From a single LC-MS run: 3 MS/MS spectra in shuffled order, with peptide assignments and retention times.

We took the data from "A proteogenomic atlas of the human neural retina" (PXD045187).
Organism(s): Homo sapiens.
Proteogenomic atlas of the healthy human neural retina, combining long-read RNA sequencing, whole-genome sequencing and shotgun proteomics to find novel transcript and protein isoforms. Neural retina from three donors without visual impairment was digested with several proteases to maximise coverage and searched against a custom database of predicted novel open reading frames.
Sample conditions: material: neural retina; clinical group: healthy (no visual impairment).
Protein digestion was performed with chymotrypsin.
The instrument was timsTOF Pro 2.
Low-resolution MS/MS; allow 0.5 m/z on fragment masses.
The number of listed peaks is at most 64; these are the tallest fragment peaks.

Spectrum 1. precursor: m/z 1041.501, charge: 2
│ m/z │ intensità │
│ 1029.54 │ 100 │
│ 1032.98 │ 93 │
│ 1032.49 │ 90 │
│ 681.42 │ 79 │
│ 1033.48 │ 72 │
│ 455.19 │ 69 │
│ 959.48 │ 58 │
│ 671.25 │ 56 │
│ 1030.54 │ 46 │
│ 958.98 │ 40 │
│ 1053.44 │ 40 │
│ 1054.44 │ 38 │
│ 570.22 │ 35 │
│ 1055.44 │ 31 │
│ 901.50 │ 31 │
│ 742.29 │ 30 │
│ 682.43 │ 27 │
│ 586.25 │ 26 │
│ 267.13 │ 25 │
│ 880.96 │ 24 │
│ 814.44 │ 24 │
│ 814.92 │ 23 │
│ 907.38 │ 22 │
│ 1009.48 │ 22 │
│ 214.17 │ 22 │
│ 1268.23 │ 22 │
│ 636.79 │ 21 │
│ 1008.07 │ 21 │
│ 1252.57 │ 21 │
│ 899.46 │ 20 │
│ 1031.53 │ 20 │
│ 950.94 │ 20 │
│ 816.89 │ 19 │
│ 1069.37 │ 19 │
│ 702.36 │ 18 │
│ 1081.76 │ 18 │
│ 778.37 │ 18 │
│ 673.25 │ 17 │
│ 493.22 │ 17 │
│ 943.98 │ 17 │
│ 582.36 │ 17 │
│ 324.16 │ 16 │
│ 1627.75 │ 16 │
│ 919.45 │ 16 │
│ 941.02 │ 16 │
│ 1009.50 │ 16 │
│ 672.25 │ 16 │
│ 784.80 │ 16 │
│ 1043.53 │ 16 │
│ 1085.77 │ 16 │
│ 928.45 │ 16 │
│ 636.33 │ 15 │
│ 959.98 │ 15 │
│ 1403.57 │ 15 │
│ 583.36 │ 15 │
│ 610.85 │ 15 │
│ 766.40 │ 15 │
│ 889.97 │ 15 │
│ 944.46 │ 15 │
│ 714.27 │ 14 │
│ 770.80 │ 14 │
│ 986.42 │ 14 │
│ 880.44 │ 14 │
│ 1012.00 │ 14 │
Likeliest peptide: GRIPSAVGYQPTLATDMGTM[Oxidation]
Match probability: 99%
Identified fragments:
* 214.17 = b2+
* 267.13 = y2+
* 324.16 = y3+
* 455.19 = y4+
* 493.22 = b5-H2O+
* 570.22 = y5+
* 582.36 = b6+
* 671.25 = y6+
* 672.25 = y6+ isotope
* 681.42 = b7+
* 682.43 = b7+ isotope
* 742.29 = y7+
* 814.44 = b16++
* 901.50 = b9+
* 959.48 = b19++
* 1029.54 = b10+
* 1030.54 = b10+ isotope
* 1032.98 = precursor-H2O++
* 1053.44 = y10+
* 1627.75 = b16+
RT: 28.0 min

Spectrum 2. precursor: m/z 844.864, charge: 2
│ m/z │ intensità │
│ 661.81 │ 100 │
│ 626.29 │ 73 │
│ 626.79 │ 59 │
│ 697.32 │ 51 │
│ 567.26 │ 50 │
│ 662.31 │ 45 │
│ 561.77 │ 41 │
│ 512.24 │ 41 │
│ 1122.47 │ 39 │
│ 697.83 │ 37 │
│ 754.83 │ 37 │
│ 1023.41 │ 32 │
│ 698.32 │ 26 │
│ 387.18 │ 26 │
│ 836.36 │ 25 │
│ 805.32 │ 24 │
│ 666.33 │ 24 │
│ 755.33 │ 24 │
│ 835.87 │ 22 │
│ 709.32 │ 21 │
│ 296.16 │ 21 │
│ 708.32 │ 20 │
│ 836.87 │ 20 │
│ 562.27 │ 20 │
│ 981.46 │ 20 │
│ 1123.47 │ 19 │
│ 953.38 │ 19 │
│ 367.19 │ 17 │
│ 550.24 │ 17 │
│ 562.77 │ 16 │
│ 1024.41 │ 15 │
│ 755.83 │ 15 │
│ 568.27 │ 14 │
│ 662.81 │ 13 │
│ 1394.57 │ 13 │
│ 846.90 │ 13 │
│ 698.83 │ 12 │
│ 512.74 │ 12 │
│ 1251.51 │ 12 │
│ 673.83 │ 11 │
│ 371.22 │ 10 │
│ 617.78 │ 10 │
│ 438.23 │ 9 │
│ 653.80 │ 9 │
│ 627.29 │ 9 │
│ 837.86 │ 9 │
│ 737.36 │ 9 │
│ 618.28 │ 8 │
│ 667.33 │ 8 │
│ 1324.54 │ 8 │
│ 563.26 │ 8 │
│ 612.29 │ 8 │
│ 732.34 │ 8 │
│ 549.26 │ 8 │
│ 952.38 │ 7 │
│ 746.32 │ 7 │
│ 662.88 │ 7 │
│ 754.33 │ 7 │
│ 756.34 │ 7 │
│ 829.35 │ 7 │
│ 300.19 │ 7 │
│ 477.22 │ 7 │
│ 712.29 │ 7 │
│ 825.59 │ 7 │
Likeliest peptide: REM[Oxidation]EENFAVEAANY
Match probability: 99%
Identified fragments:
* 296.16 = y2+
* 367.19 = y3+
* 438.23 = y4+
* 512.24 = b8++
* 549.26 = y5-H2O+
* 550.24 = y5-NH3+
* 561.77 = b9++
* 562.27 = b4+
* 567.26 = y5+
* 568.27 = y5+ isotope
* 626.29 = b10++
* 661.81 = b11++
* 666.33 = y6+
* 667.33 = y6+ isotope
* 697.32 = b12++
* 737.36 = y7+
* 754.33 = b13++
* 805.32 = b6+
* 835.87 = precursor-H2O++
* 952.38 = b7+
* 981.46 = y9-NH3+
* 1023.41 = b8+
* 1024.41 = b8+ isotope
* 1122.47 = b9+
* 1123.47 = b9+ isotope
* 1251.51 = b10+
RT: 23.8 min

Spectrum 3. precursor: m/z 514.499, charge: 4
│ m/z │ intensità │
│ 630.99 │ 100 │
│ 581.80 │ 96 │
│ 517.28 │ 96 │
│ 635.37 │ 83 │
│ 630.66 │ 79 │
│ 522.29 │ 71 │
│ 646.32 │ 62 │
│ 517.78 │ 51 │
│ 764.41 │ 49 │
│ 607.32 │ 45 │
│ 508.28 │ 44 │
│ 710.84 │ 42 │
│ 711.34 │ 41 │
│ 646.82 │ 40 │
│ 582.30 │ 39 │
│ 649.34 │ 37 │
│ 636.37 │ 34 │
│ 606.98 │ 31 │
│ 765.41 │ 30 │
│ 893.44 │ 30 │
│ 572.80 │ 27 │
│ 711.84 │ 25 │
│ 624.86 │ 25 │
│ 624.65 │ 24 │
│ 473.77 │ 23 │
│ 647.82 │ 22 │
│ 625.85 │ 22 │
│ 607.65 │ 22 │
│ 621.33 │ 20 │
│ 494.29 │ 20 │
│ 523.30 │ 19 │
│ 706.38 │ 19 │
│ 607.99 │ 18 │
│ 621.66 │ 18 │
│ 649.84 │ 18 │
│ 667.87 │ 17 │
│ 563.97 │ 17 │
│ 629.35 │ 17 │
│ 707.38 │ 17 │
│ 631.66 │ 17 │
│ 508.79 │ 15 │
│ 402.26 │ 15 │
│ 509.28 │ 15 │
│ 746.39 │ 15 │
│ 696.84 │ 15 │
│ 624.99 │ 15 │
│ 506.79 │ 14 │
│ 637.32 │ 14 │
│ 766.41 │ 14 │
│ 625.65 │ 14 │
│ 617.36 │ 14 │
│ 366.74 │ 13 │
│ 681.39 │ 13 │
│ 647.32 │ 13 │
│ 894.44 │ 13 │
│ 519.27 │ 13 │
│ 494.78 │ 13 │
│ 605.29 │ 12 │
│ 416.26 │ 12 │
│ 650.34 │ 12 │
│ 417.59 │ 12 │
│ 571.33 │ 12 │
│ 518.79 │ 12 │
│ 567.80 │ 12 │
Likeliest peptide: ARKMKDTDSEEEIREAF
Match probability: 99%
Identified fragments:
* 416.26 = b7++
* 473.77 = b8++
* 517.28 = b9++
* 522.29 = y4+
* 523.30 = y4+ isotope
* 581.80 = b10++
* 607.32 = b15+++
* 617.36 = y5-H2O+
* 630.99 = b16+++
* 635.37 = y5+
* 636.37 = y5+ isotope
* 646.32 = b11++
* 710.84 = b12++
* 764.41 = y6+
* 765.41 = y6+ isotope
* 893.44 = y7+
* 894.44 = y7+ isotope
RT: 17.1 min